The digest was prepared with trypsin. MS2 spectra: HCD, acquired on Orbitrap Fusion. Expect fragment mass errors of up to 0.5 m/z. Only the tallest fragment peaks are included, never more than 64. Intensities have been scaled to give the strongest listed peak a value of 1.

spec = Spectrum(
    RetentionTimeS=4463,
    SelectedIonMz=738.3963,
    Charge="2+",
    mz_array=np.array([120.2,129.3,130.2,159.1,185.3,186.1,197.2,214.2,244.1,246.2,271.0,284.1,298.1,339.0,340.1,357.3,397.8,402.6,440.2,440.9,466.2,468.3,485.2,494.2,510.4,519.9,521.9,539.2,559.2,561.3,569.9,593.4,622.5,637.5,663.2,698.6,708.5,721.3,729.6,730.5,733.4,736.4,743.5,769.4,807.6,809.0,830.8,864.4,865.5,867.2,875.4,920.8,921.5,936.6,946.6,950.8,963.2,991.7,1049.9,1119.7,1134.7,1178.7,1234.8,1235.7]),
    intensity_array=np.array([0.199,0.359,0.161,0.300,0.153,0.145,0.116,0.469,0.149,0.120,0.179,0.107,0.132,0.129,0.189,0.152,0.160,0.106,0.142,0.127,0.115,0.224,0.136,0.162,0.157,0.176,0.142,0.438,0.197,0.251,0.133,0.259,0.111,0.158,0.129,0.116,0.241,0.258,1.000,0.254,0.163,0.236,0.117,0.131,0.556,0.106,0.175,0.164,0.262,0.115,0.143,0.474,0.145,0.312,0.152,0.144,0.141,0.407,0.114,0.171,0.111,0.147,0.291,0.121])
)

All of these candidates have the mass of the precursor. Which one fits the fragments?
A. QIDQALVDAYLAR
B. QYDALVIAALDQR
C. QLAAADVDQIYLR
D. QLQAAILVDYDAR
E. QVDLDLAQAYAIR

The peptide is QIDQALVDAYLAR (A). Matched b and y ion counts: 11 for A, 0 for B, 3 for C, 3 for D and 4 for E.

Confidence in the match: 0.99
Annotated peaks:
  214.2 a2
  246.2 y2
  357.3 b3
  468.3 b4-NH3
  485.2 b4
  593.4 y5
  708.5 y6
  729.6 precursor-H2O++
  807.6 y7
  865.5 b8-H2O
  920.8 y8
  936.6 b9-H2O
  991.7 y9
  1119.7 y10
  1234.8 y11
  1235.7 y11 isotope